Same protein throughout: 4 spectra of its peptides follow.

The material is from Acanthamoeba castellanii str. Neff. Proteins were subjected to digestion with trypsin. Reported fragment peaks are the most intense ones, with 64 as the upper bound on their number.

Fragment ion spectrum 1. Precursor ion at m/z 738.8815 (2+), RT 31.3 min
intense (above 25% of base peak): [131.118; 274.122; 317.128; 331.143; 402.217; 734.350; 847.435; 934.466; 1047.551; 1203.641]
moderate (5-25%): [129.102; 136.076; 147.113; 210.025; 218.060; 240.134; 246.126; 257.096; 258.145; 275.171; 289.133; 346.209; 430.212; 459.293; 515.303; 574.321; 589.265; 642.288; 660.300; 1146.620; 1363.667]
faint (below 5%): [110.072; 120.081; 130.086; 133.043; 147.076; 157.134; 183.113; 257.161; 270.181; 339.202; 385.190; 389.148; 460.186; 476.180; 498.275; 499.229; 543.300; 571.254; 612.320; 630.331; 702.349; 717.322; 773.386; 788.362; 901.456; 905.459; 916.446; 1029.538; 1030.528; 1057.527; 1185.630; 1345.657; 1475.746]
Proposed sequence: LC[Carbamidomethyl]GVLSLC[Carbamidomethyl]DLAQK
ID confidence: firm
Identified fragments:
y1-H2O 129.102
y1-NH3 130.086
Imm-C(cam) 133.043
y1 147.113
internal C[Carbamidomethyl]G 218.060
a2 246.126
y2-H2O 257.161
y2-NH3 258.145
internal GVL 270.181
b2 274.122
y2 275.171
internal C[Carbamidomethyl]GV 317.128
b3 331.143
y3 346.209
internal LC[Carbamidomethyl]D 389.148
a4 402.217
b4 430.212
y4 459.293
internal C[Carbamidomethyl]DLA 460.186
internal SLC[Carbamidomethyl]D 476.180
a5 515.303
b5 543.300
y5 574.321
b6-H2O 612.320
b6 630.331
y6-NH3 717.322
y6 734.350
y7 847.435
y8 934.466
y9-H2O 1029.538
y9-NH3 1030.528
y9 1047.551
y10 1146.620
y11-H2O 1185.630
y11 1203.641
y12-H2O 1345.657
y12 1363.667

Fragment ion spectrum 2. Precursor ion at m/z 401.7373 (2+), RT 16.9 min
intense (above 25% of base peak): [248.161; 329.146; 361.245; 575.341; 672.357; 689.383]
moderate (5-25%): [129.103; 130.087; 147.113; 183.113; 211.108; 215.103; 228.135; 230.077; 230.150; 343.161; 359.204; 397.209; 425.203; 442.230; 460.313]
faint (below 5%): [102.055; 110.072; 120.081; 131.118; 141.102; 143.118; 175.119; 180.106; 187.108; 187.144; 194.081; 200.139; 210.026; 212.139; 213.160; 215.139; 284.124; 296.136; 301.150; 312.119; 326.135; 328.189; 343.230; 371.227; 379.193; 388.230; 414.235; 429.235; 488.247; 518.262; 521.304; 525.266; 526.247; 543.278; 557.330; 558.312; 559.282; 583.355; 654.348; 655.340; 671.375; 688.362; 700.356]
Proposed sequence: LNDVITK
ID confidence: firm
Identified fragments:
y1-H2O 129.103
y1-NH3 130.087
y1 147.113
internal DV-CO 187.108
internal IT-CO 187.144
a2 200.139
b2-NH3 211.108
internal VI 213.160
internal DV 215.103
internal IT 215.139
b2 228.135
internal ND 230.077
y2-H2O 230.150
y2 248.161
b3-NH3 326.135
internal DVI 328.189
internal NDV 329.146
b3 343.161
y3-H2O 343.230
y3 361.245
a4 414.235
b4-NH3 425.203
internal DVIT 429.235
b4 442.230
y4 460.313
y5-H2O 557.330
y5-NH3 558.312
y5 575.341
y6-H2O 671.375
y6-NH3 672.357
y6 689.383

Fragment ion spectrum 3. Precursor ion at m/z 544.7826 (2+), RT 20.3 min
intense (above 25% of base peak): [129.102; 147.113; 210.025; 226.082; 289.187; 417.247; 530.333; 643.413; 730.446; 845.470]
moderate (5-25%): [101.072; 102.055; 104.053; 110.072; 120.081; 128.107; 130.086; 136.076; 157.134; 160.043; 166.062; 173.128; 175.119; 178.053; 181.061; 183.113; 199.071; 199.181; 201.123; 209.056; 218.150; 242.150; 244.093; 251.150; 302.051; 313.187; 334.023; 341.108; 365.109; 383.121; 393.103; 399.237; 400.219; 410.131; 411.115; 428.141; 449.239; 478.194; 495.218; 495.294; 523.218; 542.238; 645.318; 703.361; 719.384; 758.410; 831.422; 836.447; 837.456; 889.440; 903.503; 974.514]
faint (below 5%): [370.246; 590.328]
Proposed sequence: ENDSILQAAK
ID confidence: firm
Identified fragments:
Imm-Q 101.072
a1 102.055
y1-H2O 129.102
y1-NH3 130.086
y1 147.113
y2-NH3 201.123
y2 218.150
b2-H2O 226.082
internal LQ 242.150
b2 244.093
y3 289.187
internal LQA 313.187
b3-H2O 341.108
y4-H2O 399.237
y4-NH3 400.219
y4 417.247
b4-H2O 428.141
y5 530.333
y6 643.413
y7 730.446
y8 845.470

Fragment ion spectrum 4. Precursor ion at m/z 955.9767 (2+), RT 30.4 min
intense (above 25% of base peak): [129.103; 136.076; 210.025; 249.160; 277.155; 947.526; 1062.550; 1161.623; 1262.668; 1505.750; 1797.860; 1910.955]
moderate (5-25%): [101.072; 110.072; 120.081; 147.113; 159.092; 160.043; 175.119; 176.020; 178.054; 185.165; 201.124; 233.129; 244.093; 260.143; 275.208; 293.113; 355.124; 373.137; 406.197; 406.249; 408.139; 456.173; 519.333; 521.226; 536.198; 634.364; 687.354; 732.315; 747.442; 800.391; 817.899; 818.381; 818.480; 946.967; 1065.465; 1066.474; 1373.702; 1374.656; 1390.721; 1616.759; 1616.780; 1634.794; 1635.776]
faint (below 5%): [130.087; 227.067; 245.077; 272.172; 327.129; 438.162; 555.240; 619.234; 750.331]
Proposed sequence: IYEDQTVDEALDIMKK
ID confidence: firm
Identified fragments:
Imm-Q 101.072
y1-H2O 129.103
y1-NH3 130.087
Imm-Y 136.076
y1 147.113
internal TV 201.124
internal ED-H2O 227.067
internal DQ 244.093
internal ED 245.077
a2 249.160
internal MK 260.143
y2 275.208
b2 277.155
internal YE 293.113
internal EDQ-H2O 355.124
internal EDQ 373.137
b3 406.197
y3 406.249
internal YED 408.139
y4 519.333
b4 521.226
internal YEDQ 536.198
y5 634.364
y12-NH3++ 687.354
b6-H2O 732.315
y6 747.442
b6 750.331
y14++ 817.899
y7 818.480
parent-H2O++ 946.967
y8 947.526
y9 1062.550
y10 1161.623
y11 1262.668
y12-NH3 1373.702
y12 1390.721
y13 1505.750
y14-H2O 1616.780
y14 1634.794
y15 1797.860
parent 1910.955

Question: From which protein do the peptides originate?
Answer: CBS domain containing protein (ACA1_246090, L8GMN2).

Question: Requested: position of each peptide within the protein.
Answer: LNDVITK (7-13), ENDSILQAAK (20-29), IYEDQTVDEALDIMKK (84-99), LCGVLSLCDLAQK (114-126).

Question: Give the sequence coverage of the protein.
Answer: Of 149 residues, they cover 46 (31%).